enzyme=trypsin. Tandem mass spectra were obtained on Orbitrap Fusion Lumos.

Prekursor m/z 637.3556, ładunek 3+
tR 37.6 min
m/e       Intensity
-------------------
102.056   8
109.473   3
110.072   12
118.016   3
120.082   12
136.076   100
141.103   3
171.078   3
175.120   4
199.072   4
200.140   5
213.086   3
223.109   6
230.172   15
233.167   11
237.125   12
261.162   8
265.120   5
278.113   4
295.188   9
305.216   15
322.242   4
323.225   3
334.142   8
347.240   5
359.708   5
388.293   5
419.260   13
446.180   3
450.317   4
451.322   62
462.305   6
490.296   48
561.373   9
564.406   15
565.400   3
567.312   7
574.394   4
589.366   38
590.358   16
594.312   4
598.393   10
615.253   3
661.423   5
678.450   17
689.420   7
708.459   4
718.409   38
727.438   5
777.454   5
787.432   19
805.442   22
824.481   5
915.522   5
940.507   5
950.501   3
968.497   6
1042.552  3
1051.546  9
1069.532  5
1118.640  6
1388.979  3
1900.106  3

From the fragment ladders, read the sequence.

Charge 3+ and m/z 637.3556 put the neutral mass of the precursor at 1909.045 Da.

We read the y series from the C-terminus, starting from water plus a proton (19.018):
y1 451.322: +432.304 = K(+304.21)
y2 564.406: +113.084 = L/I
y3 678.450: +114.044 = N
Beyond the last y ion, up to the whole peptide (MH+): 1231.60 = an unread stretch

Series: b; read from: N-terminus; start: a proton (1.007):
b1 419.260: +418.253 = N with the terminal +304.21
b2 490.296: +71.036 = A
b3 589.366: +99.070 = V
b4 718.409: +129.043 = E
b5 805.442: +87.033 = S
b6 968.497: +163.055 = Y

The complement of y 678.450 lies 264.11 from b 968.497: a gap consistent with T + Y

These singly charged ions give only part of the sequence: [+304.2071]-NAVESY[264.11 Da]NLK[+304.2071]. Any L could be I.

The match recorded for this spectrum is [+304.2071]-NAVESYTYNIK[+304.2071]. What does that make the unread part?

The gap of 264.11 is TY, calculated 264.111.
Total: 1909.044 Da calculated, 1909.045 Da from the precursor.

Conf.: confident, 99%
Fragment ions:
451.322,y1
564.406,y2
678.450,y3
419.260,b1
490.296,b2
589.366,b3
718.409,b4
805.442,b5
968.497,b6
661.423,y3-NH3
824.481,y4-NH3
787.432,b5-H2O
950.501,b6-H2O
1051.546,b7-H2O
462.305,a2
561.373,a3
940.507,a6
237.125,int(YT-CO)
265.120,int(YT)
278.113,int(YN)
102.056,E immonium
136.076,Y immonium
305.216,whole tag